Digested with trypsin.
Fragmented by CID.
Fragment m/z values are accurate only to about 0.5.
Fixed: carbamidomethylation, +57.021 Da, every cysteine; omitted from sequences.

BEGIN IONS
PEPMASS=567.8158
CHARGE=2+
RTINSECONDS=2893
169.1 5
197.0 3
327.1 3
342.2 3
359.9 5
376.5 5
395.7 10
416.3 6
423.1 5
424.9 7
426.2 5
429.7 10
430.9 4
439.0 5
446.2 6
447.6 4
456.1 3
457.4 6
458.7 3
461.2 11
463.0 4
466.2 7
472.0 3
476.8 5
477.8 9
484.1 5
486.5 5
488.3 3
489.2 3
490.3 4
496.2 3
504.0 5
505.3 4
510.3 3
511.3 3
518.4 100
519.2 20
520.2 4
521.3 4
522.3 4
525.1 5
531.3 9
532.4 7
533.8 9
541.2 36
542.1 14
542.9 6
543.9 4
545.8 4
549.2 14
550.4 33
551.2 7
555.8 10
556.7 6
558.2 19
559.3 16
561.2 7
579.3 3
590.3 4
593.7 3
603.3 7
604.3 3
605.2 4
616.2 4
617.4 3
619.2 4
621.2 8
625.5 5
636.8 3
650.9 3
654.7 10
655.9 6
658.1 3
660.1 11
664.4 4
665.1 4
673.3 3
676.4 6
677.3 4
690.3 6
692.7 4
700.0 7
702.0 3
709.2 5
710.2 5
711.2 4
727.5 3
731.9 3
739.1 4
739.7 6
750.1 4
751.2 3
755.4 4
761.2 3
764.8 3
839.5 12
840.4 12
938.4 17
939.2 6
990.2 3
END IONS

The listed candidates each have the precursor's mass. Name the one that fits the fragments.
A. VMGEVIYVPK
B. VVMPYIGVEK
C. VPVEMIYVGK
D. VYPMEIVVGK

C; VPVEMIYVGK. The matched b and y ions number 3 for A, 3 for B, 9 for C and 2 for D.

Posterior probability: 98%
Marked peaks: 169.1 [a2] | 197.0 [b2] | 466.2 [y4] | 518.4 [y9^2] | 579.3 [y5] | 710.2 [y6] | 839.5 [y7] | 938.4 [y8] | 939.2 [y8 isotope]